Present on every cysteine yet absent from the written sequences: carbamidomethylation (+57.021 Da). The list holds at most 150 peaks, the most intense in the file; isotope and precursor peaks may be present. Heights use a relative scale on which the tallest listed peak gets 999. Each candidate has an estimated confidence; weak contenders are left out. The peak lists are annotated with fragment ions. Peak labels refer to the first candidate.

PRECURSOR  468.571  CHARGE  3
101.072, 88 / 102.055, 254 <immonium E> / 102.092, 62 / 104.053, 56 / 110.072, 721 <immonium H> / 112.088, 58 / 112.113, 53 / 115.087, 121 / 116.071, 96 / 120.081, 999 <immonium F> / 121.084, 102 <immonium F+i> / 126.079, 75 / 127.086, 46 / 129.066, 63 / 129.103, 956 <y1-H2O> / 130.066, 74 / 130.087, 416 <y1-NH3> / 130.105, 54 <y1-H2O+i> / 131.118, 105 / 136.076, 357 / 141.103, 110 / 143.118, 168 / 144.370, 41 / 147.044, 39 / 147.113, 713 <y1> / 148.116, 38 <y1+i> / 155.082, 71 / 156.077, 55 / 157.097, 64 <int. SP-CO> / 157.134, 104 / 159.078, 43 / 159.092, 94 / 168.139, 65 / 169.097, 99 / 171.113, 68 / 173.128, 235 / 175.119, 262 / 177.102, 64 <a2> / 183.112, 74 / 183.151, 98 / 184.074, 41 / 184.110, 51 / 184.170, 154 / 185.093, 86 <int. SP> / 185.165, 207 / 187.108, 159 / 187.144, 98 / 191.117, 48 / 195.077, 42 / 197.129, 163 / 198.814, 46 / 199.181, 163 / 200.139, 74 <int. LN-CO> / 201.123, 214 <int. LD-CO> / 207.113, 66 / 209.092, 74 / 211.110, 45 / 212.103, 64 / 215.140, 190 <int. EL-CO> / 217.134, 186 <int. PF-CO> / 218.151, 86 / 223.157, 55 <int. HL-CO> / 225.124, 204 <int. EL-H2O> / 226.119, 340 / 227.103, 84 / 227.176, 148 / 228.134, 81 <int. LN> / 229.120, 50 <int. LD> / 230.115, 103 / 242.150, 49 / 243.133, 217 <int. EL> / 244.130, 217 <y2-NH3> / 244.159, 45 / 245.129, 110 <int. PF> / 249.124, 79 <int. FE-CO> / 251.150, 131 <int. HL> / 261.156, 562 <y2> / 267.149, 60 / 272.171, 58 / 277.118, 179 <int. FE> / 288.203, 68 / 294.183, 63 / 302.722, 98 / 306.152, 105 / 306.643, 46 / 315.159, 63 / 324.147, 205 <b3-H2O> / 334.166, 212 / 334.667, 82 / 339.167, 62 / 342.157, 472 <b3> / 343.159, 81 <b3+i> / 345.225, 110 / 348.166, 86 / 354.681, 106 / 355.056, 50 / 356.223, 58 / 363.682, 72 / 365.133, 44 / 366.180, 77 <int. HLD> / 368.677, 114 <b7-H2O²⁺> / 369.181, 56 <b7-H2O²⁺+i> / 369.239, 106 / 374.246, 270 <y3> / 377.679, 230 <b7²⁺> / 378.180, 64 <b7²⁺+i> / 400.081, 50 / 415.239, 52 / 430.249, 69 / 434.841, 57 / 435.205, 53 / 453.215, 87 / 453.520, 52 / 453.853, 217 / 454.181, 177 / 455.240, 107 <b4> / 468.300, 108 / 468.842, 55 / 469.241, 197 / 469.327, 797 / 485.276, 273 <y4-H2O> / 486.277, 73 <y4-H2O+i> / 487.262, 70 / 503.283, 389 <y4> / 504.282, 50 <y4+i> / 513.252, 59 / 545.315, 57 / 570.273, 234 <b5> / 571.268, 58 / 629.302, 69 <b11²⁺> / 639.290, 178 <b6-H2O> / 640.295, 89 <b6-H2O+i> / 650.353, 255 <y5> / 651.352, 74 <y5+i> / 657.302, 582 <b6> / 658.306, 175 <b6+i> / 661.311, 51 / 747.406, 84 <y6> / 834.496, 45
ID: GFHLDSPFELNK
Confidence in the match: secure, 99%
Formula: C65H94N16O19
Theoretical neutral mass: 1402.6881 Da
Explained intensity: 55%
Bonds covered: 9 of 11
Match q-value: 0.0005
Order taken from the database: G1-H3

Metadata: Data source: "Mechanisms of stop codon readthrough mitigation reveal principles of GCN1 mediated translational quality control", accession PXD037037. Species listed for the study: Caenorhabditis elegans and Homo sapiens. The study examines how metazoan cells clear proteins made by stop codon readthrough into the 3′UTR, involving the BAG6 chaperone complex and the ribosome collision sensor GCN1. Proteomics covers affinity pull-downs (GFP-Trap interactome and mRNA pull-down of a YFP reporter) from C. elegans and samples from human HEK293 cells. Protein cleavage by trypsin. Instrument and fragmentation method: Q Exactive HF, HCD.